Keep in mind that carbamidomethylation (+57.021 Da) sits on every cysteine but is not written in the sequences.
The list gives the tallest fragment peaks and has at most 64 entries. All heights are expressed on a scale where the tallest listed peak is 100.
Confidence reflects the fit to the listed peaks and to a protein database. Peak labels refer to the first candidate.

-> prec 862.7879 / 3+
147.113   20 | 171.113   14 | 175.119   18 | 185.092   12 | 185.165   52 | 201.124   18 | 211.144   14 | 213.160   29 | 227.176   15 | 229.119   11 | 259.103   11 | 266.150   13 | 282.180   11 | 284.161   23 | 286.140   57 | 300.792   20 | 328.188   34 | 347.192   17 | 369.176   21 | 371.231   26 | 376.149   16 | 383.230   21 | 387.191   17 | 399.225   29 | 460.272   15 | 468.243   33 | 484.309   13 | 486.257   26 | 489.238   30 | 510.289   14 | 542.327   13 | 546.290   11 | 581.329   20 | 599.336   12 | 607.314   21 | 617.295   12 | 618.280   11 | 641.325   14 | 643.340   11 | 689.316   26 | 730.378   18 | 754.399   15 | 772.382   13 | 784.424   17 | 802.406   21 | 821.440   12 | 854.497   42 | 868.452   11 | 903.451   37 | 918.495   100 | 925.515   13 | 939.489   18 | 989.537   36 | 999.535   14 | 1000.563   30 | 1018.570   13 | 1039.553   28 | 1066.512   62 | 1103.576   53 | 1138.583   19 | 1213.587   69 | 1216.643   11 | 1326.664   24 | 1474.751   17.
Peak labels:
* 147.113 = y1
* 185.165 = a2
* 213.160 = b2
* 259.103 = internal-SGN
* 266.150 = internal-PSV-H2O
* 284.161 = internal-PSV
* 328.188 = b3
* 347.192 = y3
* 371.231 = a4
* 383.230 = internal-PSVV
* 399.225 = b4
* 460.272 = y4
* 468.243 = b5-H2O
* 486.257 = b5
* 581.329 = b6-H2O
* 599.336 = b6
* 607.314 = y5
* 730.378 = b7
* 821.440 = y7
* 854.497 = y8-CH4SO
* 918.495 = y8
* 989.537 = y9
* 1103.576 = y10
* 1216.643 = y11
* 1474.751 = y14
Call: VIDASIMPSVVSGNLNAPTIM[Oxidation]IAEK (confidence 0.99)
Theoretical neutral mass: 2585.3445 Da | Mass error: -1.0 ppm | Bonds covered: 16 of 24 | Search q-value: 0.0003 | Residues whose order the peaks leave open: V1-I2, P8-V11, S12-N14, T19-I20, A23-E24

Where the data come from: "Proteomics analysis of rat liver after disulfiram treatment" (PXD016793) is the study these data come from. Sample organism: Rattus norvegicus. Sample details: strain: Sprague-Dawley; material: liver; treatment: disulfiram; dose: 100 mg/kg body weight; medium: standard diet; time: 12 weeks. enzyme=trypsin. These are HCD spectra acquired on Q Exactive.